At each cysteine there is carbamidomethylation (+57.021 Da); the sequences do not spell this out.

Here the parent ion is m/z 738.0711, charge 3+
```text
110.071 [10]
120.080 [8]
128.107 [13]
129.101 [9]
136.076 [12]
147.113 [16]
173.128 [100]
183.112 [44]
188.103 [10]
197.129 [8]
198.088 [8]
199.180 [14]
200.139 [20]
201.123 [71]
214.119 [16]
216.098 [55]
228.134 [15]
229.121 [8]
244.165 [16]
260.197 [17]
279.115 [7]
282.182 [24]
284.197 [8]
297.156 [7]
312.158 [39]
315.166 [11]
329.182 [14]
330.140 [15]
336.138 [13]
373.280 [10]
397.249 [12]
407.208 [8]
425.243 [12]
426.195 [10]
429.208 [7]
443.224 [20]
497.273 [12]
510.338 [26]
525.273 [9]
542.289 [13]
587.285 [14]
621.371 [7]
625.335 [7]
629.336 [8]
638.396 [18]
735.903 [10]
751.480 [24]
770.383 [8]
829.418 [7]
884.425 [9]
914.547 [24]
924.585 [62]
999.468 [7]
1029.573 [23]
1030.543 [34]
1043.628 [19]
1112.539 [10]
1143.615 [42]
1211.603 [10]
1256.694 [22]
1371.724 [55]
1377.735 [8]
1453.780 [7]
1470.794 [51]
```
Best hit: VTVNTNIVDLNDYLQHILK 99%
Molecular formula: C99H162N26O31; Theoretical neutral mass: 2211.1899 Da; Backbone bonds with an ion: 13 of 18; Protein match: Coatomer subunit beta (COPB1, A0JN39); Protein positions: 853-871; Taxon: Bos taurus; Measured neutral mass: 2211.191 Da; Order not shown by the fragments: V1-T2, V3-I7
Annotated peaks: 147.113 y1 +K, 260.197 y2 +L, 373.280 y3 +I, 510.338 y4 +H, 638.396 y5 +Q, 751.480 y6 +L, 914.547 y7 +Y, 1029.573 y8 +D, 1143.615 y9 +N, 1256.694 y10 +L, 1371.724 y11 +D, 1470.794 y12 +V, 735.903 y12^2, 201.123 b2 +VT, 129.101 y1-H2O, 621.371 y5-NH3, 1453.780 y12-NH3, 183.112 b2-H2O, 282.182 b3-H2O, 497.273 b5-H2O, 173.128 a2, 188.103 int(NT-CO), 198.088 int(NT-H2O), 200.139 int(NI-CO), 214.119 int(VN), 216.098 int(NT), 228.134 int(NI), 297.156 int(TVN-H2O), 315.166 int(TVN), 329.182 int(TNI), 330.140 int(NTN), 429.208 int(VNTN), 443.224 int(NTNI), 110.071 imm H, 136.076 imm Y

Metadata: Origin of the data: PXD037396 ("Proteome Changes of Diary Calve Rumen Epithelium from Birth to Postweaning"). This one is from Bos taurus. Conditions of this sample: strain: Holstein; material: rumen epithelium. Proteolysis: trypsin. For these measurements the instrument was Q Exactive HF and fragmentation was done by HCD.